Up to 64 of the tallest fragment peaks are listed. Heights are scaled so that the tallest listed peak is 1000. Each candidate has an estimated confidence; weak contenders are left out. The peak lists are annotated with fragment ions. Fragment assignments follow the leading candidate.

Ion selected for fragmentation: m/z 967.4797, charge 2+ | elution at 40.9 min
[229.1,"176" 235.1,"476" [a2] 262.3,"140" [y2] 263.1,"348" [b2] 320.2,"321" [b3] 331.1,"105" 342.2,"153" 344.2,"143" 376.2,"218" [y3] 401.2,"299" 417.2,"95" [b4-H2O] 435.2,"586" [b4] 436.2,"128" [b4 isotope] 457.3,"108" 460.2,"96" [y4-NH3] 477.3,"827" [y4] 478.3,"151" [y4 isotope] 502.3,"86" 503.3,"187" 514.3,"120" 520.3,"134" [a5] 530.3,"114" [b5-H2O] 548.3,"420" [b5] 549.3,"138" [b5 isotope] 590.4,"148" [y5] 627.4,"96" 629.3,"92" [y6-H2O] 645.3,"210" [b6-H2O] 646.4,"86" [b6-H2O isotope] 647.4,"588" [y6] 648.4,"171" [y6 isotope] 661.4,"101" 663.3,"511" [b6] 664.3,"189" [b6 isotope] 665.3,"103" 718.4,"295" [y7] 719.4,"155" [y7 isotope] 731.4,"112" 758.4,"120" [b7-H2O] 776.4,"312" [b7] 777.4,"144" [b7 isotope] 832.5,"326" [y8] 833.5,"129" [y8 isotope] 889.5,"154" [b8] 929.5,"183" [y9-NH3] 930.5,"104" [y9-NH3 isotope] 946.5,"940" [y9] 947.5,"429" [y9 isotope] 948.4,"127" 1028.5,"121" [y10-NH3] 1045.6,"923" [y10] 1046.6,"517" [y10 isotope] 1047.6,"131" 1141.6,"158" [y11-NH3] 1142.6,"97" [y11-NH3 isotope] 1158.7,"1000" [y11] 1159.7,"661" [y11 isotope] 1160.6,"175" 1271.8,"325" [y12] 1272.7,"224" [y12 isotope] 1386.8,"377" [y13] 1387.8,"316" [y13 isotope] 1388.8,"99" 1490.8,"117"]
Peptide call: DFGDLDILVNNAGITNDK
Confidence: 99%
Modifications: none | Mass error: +1.0 ppm | Matched intensity: 85% | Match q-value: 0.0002

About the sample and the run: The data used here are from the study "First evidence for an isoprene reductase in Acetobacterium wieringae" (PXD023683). Conditions of this sample: organism: enrichment culture (Acetobacterium wieringae and Comamonas sp.); material: cells; medium: H2/bicarbonate minimal medium; treatment: no isoprene; time: 10 days. Protease: trypsin. MS/MS on Orbitrap Fusion Lumos, fragmentation by HCD. Low-resolution MS/MS; allow 0.5 m/z on fragment masses.